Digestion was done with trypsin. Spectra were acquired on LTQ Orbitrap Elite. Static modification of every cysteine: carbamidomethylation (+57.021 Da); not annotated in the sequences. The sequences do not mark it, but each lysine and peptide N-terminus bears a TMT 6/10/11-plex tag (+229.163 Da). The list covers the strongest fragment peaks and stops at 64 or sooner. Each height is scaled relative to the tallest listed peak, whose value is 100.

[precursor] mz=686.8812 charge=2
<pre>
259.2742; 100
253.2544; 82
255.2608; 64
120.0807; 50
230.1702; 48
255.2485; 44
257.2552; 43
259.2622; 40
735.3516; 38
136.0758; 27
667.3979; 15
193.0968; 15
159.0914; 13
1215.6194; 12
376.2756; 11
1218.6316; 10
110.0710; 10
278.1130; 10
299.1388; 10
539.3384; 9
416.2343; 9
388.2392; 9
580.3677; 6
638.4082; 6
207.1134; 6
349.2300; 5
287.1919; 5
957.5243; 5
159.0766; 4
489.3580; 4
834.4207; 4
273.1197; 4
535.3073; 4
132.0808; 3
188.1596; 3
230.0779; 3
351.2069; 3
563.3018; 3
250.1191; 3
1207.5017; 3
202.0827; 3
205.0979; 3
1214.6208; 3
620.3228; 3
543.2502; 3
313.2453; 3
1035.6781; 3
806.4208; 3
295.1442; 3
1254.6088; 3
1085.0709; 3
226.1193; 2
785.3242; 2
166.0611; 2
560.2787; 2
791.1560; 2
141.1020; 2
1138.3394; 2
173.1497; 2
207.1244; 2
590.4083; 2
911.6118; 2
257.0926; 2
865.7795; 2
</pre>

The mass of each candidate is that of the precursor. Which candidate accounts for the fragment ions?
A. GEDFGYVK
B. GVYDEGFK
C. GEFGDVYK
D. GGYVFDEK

C
Compare the matched b and y ions: 6 for A, 3 for B, 10 for C and 2 for D.

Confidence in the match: very high
Fragment matches: 120.0807 imm F, 136.0758 imm Y, 230.1702 cleaved tag, 287.1919 b(1)+, 376.2756 y(1)+, 388.2392 a(2)+, 416.2343 b(2)+, 535.3073 a(3)+, 539.3384 y(2)+, 563.3018 b(3)+, 620.3228 b(4)+, 638.4082 y(3)+, 735.3516 b(5)+, 806.4208 a(6)+, 834.4207 b(6)+, 957.5243 y(6)+